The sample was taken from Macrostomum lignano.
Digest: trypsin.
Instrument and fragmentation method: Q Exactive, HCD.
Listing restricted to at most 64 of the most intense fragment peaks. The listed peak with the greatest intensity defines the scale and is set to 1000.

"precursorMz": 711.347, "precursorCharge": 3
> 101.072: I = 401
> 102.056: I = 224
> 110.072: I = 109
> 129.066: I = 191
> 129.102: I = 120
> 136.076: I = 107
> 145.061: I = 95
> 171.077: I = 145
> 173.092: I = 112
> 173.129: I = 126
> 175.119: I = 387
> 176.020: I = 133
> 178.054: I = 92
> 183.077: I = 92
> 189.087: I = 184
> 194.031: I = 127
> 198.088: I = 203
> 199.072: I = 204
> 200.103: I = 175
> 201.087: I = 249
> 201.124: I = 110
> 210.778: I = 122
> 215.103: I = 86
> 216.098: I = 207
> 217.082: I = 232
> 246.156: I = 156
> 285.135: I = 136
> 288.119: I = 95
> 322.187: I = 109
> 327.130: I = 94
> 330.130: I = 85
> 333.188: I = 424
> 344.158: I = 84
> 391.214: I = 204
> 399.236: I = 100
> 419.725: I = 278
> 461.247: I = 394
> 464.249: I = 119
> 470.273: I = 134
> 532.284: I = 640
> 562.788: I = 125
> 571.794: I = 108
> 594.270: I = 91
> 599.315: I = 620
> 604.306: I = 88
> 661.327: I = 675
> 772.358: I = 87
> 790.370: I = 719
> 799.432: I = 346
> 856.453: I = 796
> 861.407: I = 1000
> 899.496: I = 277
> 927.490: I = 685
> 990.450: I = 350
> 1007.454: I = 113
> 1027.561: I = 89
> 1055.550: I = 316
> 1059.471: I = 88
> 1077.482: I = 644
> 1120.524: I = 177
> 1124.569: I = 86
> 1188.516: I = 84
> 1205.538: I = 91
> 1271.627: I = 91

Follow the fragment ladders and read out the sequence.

The precursor has m/z 711.347 and charge 3+, which gives a neutral mass of 2131.019 Da.

y ladder as read from the C-terminus, with water plus a proton (19.018) as the base:
y1 175.119: +156.101 = R
y2 246.156: +71.037 = A
y3 333.188: +87.032 = S
y4 461.247: +128.059 = Q
y5 532.284: +71.037 = A
y6 661.327: +129.043 = E
y7 790.370: +129.043 = E
y8 861.407: +71.037 = A
y9 990.450: +129.043 = E
y10 1077.482: +87.032 = S
y11 1205.538: +128.056 = Q
Delta mass, final y ion to intact peptide (MH+): 926.49 = an unassigned stretch

b series | from N-terminus | start H+ (1.007):
b? 399.236: +398.229 = an unassigned stretch
b? 470.273: +71.037 = A
b? 599.315: +129.042 = E
b? 799.432: +200.117 = tentatively L/I + S, or T + V, order unknown
b? 856.453: +57.021 = G
b? 927.490: +71.037 = A
b? 1055.550: +128.060 = Q
b? 1271.627: +216.077 = tentatively D + T, or E + S, order unknown

That gives [398.229 Da]AE[200.117 Da]GAQSEAEEAQSAR; these steps do not settle the rest.

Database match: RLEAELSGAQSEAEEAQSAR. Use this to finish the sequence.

RLE accounts for the 398.229 gap (calc. 398.228).
LS accounts for the 200.117 gap (calc. 200.116).
Total: 2131.014 Da calculated, 2131.019 Da from the precursor.

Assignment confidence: secure
Interpreted peaks: 101.072: immonium Q | 102.056: immonium E | 129.066: int(GA) | 145.061: int(SG) | 173.092: int(EA-CO) | 173.129: int(LS-CO) | 175.119: y(1) | 183.077: int(EA-H2O) | 189.087: int(SE-CO) | 198.088: int(QS-H2O) | 199.072: int(SE-H2O) | 200.103: int(AQ) | 201.087: int(EA) | 201.124: int(LS) | 216.098: int(QS) | 217.082: int(SE) | 246.156: y(2) | 288.119: int(SEA) | 330.130: int(EAE) | 333.188: y(3) | 344.158: int(SGAQ) | 391.214: b(7)-H2O^2 | 399.236: b(3) | 419.725: b(8)-H2O^2 | 461.247: y(4) | 464.249: b(9)^2 | 470.273: b(4) | 532.284: y(5) | 562.788: b(11)-H2O^2 | 571.794: b(11)^2 | 594.270: y(11)-H2O^2 | 599.315: b(5) | 661.327: y(6) | 772.358: y(7)-H2O | 790.370: y(7) | 799.432: b(7) | 856.453: b(8) | 861.407: y(8) | 899.496: a(9) | 927.490: b(9) | 990.450: y(9) | 1027.561: a(10) | 1055.550: b(10) | 1059.471: y(10)-H2O | 1077.482: y(10) | 1124.569: b(11)-H2O | 1188.516: y(11)-NH3 | 1205.538: y(11) | 1271.627: b(12)